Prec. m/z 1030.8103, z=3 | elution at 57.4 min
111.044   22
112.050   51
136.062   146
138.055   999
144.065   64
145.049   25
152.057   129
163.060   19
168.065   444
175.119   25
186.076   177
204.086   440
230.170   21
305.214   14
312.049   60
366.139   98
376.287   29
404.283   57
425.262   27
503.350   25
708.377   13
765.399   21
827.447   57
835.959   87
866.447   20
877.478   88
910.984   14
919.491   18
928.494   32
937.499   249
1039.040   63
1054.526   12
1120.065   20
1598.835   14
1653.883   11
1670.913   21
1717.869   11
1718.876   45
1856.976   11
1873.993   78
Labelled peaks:
* 175.12 = y1
* 425.26 = y3
* 708.38 = y6
* 765.40 = y7
* 866.45 = y8
* 1054.53 = y10
* 404.28 = b1
* 503.35 = b2
* 376.29 = a1
* 138.06 = HexNAc fragment oxonium
* 144.07 = HexNAc fragment oxonium
* 168.07 = HexNAc-2H2O oxonium
* 186.08 = HexNAc-H2O oxonium
* 204.09 = HexNAc oxonium
* 366.14 = HexHexNAc oxonium
* 835.96 = Y0^2+
* 937.50 = Y1^2+
* 1039.04 = Y2^2+
* 1120.07 = Y3^2+
* 1670.91 = Y0
* 1873.99 = Y1
* 305.21 = cleaved tag
Proposed sequence: (+304.21)-VVN(+1419.50)STTGPGEHLR (prob. 0.90)
Theoretical neutral mass: 3089.4095 Da; Error: -0.1 ppm; Taxon: Homo sapiens; Measured neutral mass: 3089.409 Da

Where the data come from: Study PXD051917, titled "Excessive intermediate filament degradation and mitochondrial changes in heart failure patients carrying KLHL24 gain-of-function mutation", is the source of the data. Sample organism: Homo sapiens. Proteins were cut into peptides with trypsin. The measurements used Orbitrap Exploris 480 as the mass spectrometer and HCD for fragmentation.